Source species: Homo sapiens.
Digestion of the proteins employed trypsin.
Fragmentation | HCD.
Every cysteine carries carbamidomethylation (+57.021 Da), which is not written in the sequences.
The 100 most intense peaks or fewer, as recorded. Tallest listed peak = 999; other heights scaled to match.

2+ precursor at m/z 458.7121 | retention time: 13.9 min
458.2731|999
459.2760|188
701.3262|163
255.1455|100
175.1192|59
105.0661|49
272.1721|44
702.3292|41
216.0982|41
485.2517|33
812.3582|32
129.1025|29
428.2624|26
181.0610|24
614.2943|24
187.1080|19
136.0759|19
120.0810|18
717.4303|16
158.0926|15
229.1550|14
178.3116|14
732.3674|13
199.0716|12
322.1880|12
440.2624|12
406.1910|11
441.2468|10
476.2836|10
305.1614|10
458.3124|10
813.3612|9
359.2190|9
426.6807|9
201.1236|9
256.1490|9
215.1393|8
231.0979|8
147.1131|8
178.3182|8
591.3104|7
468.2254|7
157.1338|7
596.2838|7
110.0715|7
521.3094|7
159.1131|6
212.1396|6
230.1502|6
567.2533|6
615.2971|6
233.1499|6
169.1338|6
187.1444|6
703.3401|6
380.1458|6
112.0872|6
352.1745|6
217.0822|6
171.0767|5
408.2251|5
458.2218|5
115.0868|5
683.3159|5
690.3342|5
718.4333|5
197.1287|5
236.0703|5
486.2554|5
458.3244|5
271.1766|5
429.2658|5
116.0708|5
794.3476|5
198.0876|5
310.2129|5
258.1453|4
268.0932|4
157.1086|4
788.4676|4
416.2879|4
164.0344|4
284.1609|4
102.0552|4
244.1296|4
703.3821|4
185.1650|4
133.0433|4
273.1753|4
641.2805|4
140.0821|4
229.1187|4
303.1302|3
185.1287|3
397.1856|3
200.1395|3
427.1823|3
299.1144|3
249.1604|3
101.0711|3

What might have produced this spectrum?
SQSEYFR (95%)

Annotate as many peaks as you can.
701.33 y5 | 175.12 y1 | 702.33 y5 isotope | 216.10 b2 | 485.25 y3 | 812.36 y6-NH3 | 614.29 y4 | 136.08 immonium Y | 120.08 immonium F | 158.09 y1-NH3 | 199.07 b2-NH3 | 322.19 y2 | 406.19 y6-H2O++ | 305.16 y2-NH3 | 813.36 y6-NH3 isotope | 468.23 y3-NH3 | 596.28 y4-H2O | 615.30 y4 isotope | 380.15 internal-SEY | 112.09 immonium R-NH3 | 217.08 internal-SE | 683.32 y5-H2O | 486.26 y3 isotope | 198.09 b2-H2O | 157.11 y1-H2O | 102.06 immonium E | 303.13 b3 | 101.07 immonium Q

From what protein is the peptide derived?
Protocadherin Fat 4 (FAT4, Q6V0I7), residues 2913 to 2919.